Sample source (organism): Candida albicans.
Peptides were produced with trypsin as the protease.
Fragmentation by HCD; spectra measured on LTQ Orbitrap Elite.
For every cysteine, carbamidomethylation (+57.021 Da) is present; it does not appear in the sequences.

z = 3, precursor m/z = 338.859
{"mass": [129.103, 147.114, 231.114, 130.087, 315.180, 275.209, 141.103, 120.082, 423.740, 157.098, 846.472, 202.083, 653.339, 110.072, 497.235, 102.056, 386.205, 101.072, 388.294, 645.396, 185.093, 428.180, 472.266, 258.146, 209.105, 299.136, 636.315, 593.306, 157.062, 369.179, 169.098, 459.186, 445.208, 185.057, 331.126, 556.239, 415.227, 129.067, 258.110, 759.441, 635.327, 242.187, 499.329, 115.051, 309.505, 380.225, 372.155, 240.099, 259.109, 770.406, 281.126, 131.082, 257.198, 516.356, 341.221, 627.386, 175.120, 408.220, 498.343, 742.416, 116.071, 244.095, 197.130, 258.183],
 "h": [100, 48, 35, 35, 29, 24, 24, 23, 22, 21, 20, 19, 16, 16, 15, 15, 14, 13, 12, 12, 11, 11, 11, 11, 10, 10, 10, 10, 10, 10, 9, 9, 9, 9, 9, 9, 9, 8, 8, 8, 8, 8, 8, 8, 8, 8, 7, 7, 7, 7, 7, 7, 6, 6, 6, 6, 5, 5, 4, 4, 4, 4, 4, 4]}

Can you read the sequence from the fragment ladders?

The precursor at m/z 338.859, charge 3+, has a neutral mass of 1013.555 Da.

Start at 19.018 (water plus a proton) and follow the y series from the C-terminus:
y1 147.114: +128.096 = K
y2 275.209: +128.095 = K
y3 388.294: +113.085 = L/I
y4 516.356: +128.062 = Q
y5 645.396: +129.040 = E
y6 759.441: +114.045 = N
y7 846.472: +87.031 = S
What is left from the last y ion to MH+: 168.09 = a gap, perhaps A + P

From these steps alone: [gap 168.09]SNEQLKK. I and L are not distinguished.

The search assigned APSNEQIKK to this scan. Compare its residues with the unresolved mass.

168.09 = AP (calculated 168.090)
The peptide's calculated mass is 1013.551 Da.

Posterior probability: 99%
Explained peaks:
129.103	y1-H2O
147.114	y1
130.087	y1-NH3
315.180	y8+++
275.209	y2
141.103	a2
423.740	y7++
846.472	y7
102.056	immonium E
101.072	immonium Q
388.294	y3
645.396	y5
428.180	internal PSNE
472.266	y8++
299.136	internal PSN
169.098	b2
459.186	internal SNEQ
331.126	internal SNE
556.239	internal PSNEQ
415.227	y7-NH3++
759.441	y6
499.329	y4-NH3
380.225	y6++
372.155	internal NEQ
281.126	internal PSN-H2O
257.198	y2-H2O
516.356	y4
627.386	y5-H2O
498.343	y4-H2O
742.416	y6-NH3
258.183	y2-NH3